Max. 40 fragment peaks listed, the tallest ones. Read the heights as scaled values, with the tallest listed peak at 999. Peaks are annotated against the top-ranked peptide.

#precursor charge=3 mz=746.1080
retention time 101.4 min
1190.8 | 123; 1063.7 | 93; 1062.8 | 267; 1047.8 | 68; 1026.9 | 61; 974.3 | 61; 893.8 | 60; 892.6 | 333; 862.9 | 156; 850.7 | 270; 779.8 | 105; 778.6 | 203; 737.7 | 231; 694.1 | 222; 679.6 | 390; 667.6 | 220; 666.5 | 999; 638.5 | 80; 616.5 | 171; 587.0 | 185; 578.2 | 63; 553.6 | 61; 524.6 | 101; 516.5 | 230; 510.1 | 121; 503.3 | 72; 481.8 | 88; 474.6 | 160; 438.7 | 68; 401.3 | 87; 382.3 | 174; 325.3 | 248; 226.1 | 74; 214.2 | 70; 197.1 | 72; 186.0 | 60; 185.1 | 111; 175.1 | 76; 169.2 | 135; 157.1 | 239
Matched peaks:
y3 +ILR	401.3
y4 +D	516.5
y5 +Y	679.6
y6 +V	778.6
y7 +N	892.6
y8^2 +I	503.3
y9 +G	1062.8
y10 +Q	1190.8
y12^2 +PV	694.1
y18^2	1026.9
b6	638.5
b7 +V	737.7
b8 +L	850.7
b9^2 +P	474.6
b12^2 +VQG	616.5
y10-H2O^2	587.0
y7 M+1	893.8
y9 M+1	1063.7
First choice: AIPKIDVLPVQGINVYDILR
Assignment confidence: secure
Theoretical neutral mass: 2235.2991 Da
Error: +1.4 ppm
Intensity explained: 49%
Cleavages seen: 13 of 19
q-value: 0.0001
Protein: Large ribosomal subunit protein uL4 (rplD, A9W4Q2)
Residues: 168-187
Protein's organism: Methylorubrum extorquens
Order taken from the database: A1-I2, P3-D6, I18-R20

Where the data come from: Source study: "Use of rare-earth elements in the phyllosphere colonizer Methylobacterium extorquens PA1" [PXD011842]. The sample analysed here came from Methylorubrum extorquens PA1. Sample details: strain: PA1; material: bacterial cells. Enzyme: trypsin. These are HCD spectra acquired on Orbitrap Fusion. Fragments were measured at unit resolution, so match them within 0.5 m/z.